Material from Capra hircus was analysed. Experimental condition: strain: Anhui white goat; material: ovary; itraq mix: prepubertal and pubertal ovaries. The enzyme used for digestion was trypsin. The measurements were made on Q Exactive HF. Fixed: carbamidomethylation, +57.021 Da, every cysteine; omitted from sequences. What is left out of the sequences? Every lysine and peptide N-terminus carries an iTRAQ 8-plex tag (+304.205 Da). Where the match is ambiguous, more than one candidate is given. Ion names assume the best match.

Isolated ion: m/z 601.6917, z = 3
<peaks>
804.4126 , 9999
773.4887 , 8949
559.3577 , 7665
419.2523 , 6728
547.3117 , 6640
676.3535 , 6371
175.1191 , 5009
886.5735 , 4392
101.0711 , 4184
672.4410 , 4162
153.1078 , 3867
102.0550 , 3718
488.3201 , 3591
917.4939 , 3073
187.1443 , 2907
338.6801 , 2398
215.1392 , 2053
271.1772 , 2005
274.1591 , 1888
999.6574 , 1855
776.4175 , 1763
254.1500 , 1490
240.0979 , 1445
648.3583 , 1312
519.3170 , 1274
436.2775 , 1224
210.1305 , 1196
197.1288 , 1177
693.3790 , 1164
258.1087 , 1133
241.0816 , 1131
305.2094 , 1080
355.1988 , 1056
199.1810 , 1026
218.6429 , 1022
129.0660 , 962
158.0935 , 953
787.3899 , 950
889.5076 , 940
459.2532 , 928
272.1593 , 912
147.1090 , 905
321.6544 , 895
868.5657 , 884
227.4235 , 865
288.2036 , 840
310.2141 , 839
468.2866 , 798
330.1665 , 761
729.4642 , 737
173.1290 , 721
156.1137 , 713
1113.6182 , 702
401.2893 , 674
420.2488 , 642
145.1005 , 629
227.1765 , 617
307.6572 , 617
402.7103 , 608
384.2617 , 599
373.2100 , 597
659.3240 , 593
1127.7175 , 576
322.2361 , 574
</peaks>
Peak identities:
- 804.4126: b4
- 773.4887: y7
- 559.3577: y5
- 419.2523: b1
- 547.3117: b2
- 676.3535: b3
- 175.1191: y1
- 886.5735: y8
- 101.0711: imm. Q
- 672.4410: y6
- 102.0550: imm. E
- 488.3201: y4
- 917.4939: b5
- 187.1443: int. LT-CO
- 215.1392: int. LT
- 271.1772: y2-NH3
- 999.6574: y9
- 776.4175: a4
- 254.1500: int. LAS-H2O
- 240.0979: int. QE-H2O
- 648.3583: a3
- 519.3170: a2
- 197.1288: int. LT-H2O
- 258.1087: int. QE
- 199.1810: int. LL-CO
- 158.0935: y1-NH3
- 787.3899: b4-NH3
- 889.5076: a5
- 272.1593: int. LAS
- 868.5657: y8-H2O
- 288.2036: y2
- 1113.6182: b7-H2O
- 401.2893: y3
- 227.1765: int. LL
- 384.2617: y3-NH3
- 373.2100: int. TLAS
- 659.3240: b3-NH3
- 1127.7175: y10
Candidate: NQEQLLTLASILR, 99%
Modifications: only the fixed ones; Molecular formula: C72[13C]7H139N22[15N]O24; Precursor mass error: -2.0 ppm; Bond coverage: 12 of 12; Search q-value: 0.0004; Precursor neutral mass: 1802.053 Da; Order not fixed by the main ion series: none